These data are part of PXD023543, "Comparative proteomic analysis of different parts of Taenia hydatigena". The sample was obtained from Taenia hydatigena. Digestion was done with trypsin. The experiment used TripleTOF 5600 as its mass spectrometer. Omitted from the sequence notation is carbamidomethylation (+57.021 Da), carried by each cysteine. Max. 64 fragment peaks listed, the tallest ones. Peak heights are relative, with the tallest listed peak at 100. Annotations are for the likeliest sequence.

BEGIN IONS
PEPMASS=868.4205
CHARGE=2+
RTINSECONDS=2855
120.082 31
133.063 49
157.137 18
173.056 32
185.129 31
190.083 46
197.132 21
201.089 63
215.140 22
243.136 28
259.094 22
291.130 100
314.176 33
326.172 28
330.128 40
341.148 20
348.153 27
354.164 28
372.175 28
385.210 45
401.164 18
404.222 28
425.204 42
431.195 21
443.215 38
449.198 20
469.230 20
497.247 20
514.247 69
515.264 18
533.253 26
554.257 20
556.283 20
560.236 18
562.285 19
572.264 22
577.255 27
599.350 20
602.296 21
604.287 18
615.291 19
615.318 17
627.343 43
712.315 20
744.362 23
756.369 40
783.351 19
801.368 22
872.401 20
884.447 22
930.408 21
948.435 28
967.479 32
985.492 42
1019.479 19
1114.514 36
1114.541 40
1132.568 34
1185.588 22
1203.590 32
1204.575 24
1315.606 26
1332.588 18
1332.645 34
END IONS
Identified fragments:
- 120.082: immonium F
- 133.063: y1
- 157.137: a2
- 173.056: y2-NH3
- 185.129: b2
- 190.083: y2
- 197.132: internal LT-H2O
- 201.089: internal AE
- 215.140: internal LT
- 243.136: internal EL
- 259.094: internal EE
- 291.130: y3
- 314.176: internal LAE
- 385.210: b4
- 404.222: y4
- 443.215: internal LAEE
- 514.247: b5
- 533.253: y5
- 604.287: y6
- 627.343: b6
- 756.369: b7
- 884.447: b8
- 967.479: b9-H2O
- 985.492: b9
- 1114.541: b10-H2O
- 1132.568: b10
- 1185.588: b11-H2O
- 1203.590: b11
- 1204.575: y11-H2O
- 1315.606: b12-NH3
- 1332.645: b12
Top candidate: ALAEELEQTFAELTGN (0.99)
PTMs: none
Elemental formula: C75H118N18O29
Calculated monoisotopic mass: 1734.8312 Da
Mass error: -2.7 ppm
Bond coverage: 13 of 15
Stretches of unproven order: A1-L2, A3-E4